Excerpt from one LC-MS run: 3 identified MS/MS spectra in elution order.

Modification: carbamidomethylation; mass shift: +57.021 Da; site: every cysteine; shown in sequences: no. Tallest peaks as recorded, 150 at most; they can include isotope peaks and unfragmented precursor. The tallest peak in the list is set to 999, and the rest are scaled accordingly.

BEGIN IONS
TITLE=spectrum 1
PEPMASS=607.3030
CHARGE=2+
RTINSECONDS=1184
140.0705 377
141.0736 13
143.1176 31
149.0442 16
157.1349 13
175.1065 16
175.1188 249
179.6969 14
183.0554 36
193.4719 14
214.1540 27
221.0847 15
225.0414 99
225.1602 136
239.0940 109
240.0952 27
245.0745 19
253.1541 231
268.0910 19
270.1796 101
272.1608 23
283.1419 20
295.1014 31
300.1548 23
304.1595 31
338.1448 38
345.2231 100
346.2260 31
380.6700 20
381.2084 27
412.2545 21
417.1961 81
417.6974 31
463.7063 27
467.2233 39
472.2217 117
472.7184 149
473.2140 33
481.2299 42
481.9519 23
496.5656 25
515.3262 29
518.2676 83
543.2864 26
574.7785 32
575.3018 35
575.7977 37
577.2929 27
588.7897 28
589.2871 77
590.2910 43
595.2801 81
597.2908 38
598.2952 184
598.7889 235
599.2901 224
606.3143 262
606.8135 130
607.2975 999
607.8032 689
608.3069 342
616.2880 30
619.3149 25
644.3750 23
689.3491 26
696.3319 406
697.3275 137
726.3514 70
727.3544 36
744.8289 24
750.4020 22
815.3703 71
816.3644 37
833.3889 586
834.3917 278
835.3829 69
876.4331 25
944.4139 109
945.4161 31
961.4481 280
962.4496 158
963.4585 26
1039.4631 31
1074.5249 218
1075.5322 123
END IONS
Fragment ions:
- b1, 140.0705
- b1 isotope, 141.0736
- y1, 175.1188
- a2, 225.1602
- b2, 253.1541
- y2, 304.1595
- b3, 381.2084
- y6 2+, 417.1961
- y6 2+ isotope, 417.6974
- y3, 467.2233
- y7-H2O 2+, 472.2217
- y7-NH3 2+, 472.7184
- y7 2+, 481.2299
- b4, 518.2676
- y4, 595.2801
- precursor-H2O 2+, 598.2952
- precursor-NH3 2+, 598.7889
- precursor-NH3 2+ isotope, 599.2901
- precursor 2+, 607.2975
- precursor 2+ isotope, 607.8032
- precursor 2+ 2nd isotope, 608.3069
- b5, 619.3149
- y5, 696.3319
- y6-H2O, 815.3703
- y6, 833.3889
- y6 isotope, 834.3917
- y7-NH3, 944.4139
- y7-NH3 isotope, 945.4161
- y7, 961.4481
- y7 isotope, 962.4496
- y7 2nd isotope, 963.4585
- b8, 1039.4631
- y8, 1074.5249
- y8 isotope, 1075.5322
Top hit: (ac)-PLQHTQYER
ID confidence: high, 99%
Not ruled out: -

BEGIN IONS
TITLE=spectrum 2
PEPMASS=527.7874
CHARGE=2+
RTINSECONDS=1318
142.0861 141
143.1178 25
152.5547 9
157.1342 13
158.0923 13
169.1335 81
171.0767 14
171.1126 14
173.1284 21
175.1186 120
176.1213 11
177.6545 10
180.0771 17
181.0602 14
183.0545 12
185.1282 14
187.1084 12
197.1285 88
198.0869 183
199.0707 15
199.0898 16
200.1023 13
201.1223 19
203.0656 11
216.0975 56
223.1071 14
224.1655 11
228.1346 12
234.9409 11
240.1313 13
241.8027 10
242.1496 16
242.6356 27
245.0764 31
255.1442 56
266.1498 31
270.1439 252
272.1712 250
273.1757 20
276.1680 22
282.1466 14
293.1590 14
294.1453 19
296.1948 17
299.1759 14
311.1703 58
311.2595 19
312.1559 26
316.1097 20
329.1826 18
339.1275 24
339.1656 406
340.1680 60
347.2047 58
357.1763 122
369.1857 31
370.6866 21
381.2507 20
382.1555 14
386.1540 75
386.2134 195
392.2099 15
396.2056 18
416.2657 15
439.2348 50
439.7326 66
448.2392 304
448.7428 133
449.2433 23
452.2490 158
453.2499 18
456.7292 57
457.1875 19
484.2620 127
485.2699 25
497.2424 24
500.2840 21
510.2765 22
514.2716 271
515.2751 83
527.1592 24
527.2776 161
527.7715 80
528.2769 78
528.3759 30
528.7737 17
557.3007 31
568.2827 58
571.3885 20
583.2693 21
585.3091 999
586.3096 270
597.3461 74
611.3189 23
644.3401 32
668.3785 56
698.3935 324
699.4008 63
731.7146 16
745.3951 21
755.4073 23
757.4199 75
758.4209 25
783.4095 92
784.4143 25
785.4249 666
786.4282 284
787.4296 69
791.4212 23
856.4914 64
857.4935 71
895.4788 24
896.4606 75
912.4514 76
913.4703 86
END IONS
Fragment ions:
- b1, 142.0861
- int. LA-CO, 157.1342
- y1-NH3, 158.0923
- int. SL-CO, 173.1284
- y1, 175.1186
- y1 isotope, 176.1213
- int. LA, 185.1282
- int. QS-H2O, 198.0869
- int. QS-H2O isotope, 199.0898
- int. AQ, 200.1023
- int. SL, 201.1223
- int. QS, 216.0975
- a2, 242.1496
- y2-NH3, 255.1442
- b2, 270.1439
- y2, 272.1712
- y2 isotope, 273.1757
- y5 2+, 293.1590
- a3, 329.1826
- b3-H2O, 339.1656
- b3-H2O isotope, 340.1680
- b3, 357.1763
- y3-NH3, 369.1857
- y3, 386.2134
- y8-H2O 2+, 448.2392
- y8-H2O 2+ isotope, 448.7428
- y8-H2O 2+ 2nd isotope, 449.2433
- b4-H2O, 452.2490
- b4-H2O isotope, 453.2499
- y4-NH3, 497.2424
- y4, 514.2716
- y4 isotope, 515.2751
- y5-NH3, 568.2827
- y5, 585.3091
- y5 isotope, 586.3096
- y6, 698.3935
- y6 isotope, 699.4008
- y7, 785.4249
- y7 isotope, 786.4282
- y7 2nd isotope, 787.4296
- y8-H2O, 895.4788
- y8-NH3, 896.4606
Top hit: (ac)-VQSLAQNPR
ID confidence: high, 99%
Not ruled out: -

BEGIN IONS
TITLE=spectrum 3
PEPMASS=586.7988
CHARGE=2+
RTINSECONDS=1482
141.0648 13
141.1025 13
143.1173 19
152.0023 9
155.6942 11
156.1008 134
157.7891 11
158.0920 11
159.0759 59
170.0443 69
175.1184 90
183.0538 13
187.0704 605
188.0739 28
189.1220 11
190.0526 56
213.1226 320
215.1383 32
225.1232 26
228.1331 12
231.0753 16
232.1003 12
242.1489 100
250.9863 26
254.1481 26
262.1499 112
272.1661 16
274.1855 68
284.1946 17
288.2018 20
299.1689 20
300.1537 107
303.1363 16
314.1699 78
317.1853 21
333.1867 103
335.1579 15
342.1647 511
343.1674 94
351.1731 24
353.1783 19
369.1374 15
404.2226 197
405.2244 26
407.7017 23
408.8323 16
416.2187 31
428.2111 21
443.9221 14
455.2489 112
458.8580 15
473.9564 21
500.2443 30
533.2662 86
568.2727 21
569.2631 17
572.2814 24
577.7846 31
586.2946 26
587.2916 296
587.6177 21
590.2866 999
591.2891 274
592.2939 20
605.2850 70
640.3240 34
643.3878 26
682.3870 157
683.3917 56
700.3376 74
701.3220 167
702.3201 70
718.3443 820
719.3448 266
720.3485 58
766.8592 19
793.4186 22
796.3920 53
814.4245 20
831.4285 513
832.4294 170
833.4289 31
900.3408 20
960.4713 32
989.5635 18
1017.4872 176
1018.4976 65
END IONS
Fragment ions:
- int. AS-H2O, 141.0648
- b1, 156.1008
- y1-NH3, 158.0920
- int. AS, 159.0759
- y1, 175.1184
- int. GE, 187.0704
- int. GE isotope, 188.0739
- b2, 213.1226
- int. LQ, 242.1489
- y2, 262.1499
- int. LQG, 299.1689
- int. GEL, 300.1537
- a3, 314.1699
- y3, 333.1867
- b3, 342.1647
- b3 isotope, 343.1674
- y4, 404.2226
- y4 isotope, 405.2244
- y8-NH3 2+, 407.7017
- y8 2+, 416.2187
- int. GELQ, 428.2111
- b4, 455.2489
- y10-H2O 2+, 500.2443
- y5, 533.2662
- y6-H2O, 572.2814
- y6, 590.2866
- y6 isotope, 591.2891
- y6 2nd isotope, 592.2939
- b6, 640.3240
- y7-H2O, 700.3376
- y7-NH3, 701.3220
- y7-NH3 isotope, 702.3201
- y7, 718.3443
- y7 isotope, 719.3448
- y7 2nd isotope, 720.3485
- y8, 831.4285
- y8 isotope, 832.4294
- y8 2nd isotope, 833.4289
- y9, 960.4713
- y10, 1017.4872
- y10 isotope, 1018.4976
Top hit: (ac)-LGELQGEAASR
ID confidence: high, 99%
Not ruled out: -

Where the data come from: In terms of species, the sample is from Homo sapiens. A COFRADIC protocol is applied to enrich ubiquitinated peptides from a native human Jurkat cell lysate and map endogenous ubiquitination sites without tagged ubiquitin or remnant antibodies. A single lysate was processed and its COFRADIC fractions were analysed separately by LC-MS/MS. Conditions of this sample: run type: fraction series; strain: Jurkat; material: cell lysate; extract: ubiquitinated peptides (COFRADIC enrichment); method: Q Exactive. Digest: trypsin. Fragment ions were generated by HCD.